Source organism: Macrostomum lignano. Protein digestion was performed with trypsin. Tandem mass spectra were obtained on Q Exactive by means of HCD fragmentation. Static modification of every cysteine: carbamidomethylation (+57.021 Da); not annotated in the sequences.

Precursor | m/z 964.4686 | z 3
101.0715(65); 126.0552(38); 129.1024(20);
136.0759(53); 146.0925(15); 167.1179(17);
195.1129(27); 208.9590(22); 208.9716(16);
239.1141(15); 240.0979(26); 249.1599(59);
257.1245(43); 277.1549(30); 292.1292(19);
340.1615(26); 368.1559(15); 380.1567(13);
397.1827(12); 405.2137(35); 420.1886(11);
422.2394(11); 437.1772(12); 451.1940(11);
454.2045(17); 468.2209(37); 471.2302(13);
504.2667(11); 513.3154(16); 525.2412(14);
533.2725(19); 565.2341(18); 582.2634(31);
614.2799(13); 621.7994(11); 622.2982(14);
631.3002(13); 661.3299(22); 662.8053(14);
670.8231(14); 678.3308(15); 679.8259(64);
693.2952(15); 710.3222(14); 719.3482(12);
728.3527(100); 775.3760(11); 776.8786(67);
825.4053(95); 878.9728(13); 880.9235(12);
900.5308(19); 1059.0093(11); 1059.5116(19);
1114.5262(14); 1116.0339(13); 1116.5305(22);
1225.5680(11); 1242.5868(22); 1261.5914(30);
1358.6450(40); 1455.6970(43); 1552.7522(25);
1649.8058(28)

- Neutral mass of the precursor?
  2890.384 Da [(m/z − 1.00728) × 3].

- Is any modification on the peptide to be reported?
  No, none to report.

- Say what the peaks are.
  504.2667	y4
678.3308	y6 +SS
397.1827	y7++ +D
1261.5914	y12
631.3002	y12++
1358.6450	y13 +P
679.8259	y13++
1455.6970	y14 +P
728.3527	y14++
1552.7522	y15 +P
776.8786	y15++
1649.8058	y16 +P
825.4053	y16++
1059.0093	y21++
1116.0339	y23++ +GG
277.1549	b2 +LY
405.2137	b3 +Q
533.2725	b4 +Q
661.3299	b5 +Q
775.3760	b7 +GG
1114.5262	b11
1242.5868	b12 +Q
622.2982	y12-H2O++
670.8231	y13-H2O++
719.3482	y14-H2O++
880.9235	y17-NH3++
1225.5680	b12-NH3
249.1599	a2
167.1179	int PP-CO
195.1129	int PP
257.1245	int QQ
292.1292	int YQ
340.1615	int QGGP
420.1886	int YQQ
468.2209	int PGGQQ
101.0715	Q immonium
136.0759	Y immonium
1059.5116	y21++ iso1
1116.5305	y23++ iso1

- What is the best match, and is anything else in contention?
  LYQQQGGPGGQQPPPPPGGEKDSSKDEL
Probability correct: 0.99

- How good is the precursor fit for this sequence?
  The expected m/z is 964.4651, making the error +3.7 ppm.

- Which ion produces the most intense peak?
  Peak m/z 728.3527 -> y14++: the last 14 residues (PPPGGEKDSSKDEL), charge 2+.

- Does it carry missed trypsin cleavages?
  Uncut after K21 and K25; total 2.